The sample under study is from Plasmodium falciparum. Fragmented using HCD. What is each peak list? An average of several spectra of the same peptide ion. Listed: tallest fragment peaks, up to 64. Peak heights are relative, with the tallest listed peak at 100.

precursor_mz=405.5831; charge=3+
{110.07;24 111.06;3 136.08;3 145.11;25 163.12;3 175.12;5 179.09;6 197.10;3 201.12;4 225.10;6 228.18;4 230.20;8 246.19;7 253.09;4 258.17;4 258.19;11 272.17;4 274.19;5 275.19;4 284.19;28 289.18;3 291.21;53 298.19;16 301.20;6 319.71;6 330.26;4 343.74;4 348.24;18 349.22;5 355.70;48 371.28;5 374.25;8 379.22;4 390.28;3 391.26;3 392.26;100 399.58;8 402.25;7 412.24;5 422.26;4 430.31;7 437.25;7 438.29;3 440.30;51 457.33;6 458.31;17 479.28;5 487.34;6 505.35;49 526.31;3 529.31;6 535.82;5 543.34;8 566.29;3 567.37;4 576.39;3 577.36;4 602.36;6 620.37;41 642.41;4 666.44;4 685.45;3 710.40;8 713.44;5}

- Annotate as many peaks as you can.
  immonium H = 110.07; whole tag = 145.11; internal SH-CO = 197.10; internal LS = 201.12; internal SH = 225.10; a1 = 230.20; internal HD = 253.09; b1 = 258.19; y1-NH3 = 274.19; b4-H2O 2+ = 289.18; y1 = 291.21; b4 2+ = 298.19; b5 2+ = 355.70; b2 = 371.28; y2-H2O = 374.25; y5 2+ = 379.22; y2 = 392.26; parent-H2O 3+ = 399.58; b6 2+ = 412.24; a3 = 430.31; b3-H2O = 440.30; b3 = 458.31; y7 2+ = 479.28; y3-H2O = 487.34; y3 = 505.35; b4-H2O = 577.36; y4-H2O = 602.36; y4 = 620.37; b5 = 710.40

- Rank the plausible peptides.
  (+144.10)-LLSHDLTK(+144.10)
Estimated confidence: confident, 99%

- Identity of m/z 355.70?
  mz=355.70; ion=b5 2+; description=the first 5 residues (LLSHD), charge 2+

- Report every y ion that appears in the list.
  y1, y2, y3, y4, y5 and y7.

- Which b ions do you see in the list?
  b1, b2, b3, b4, b5 and b6.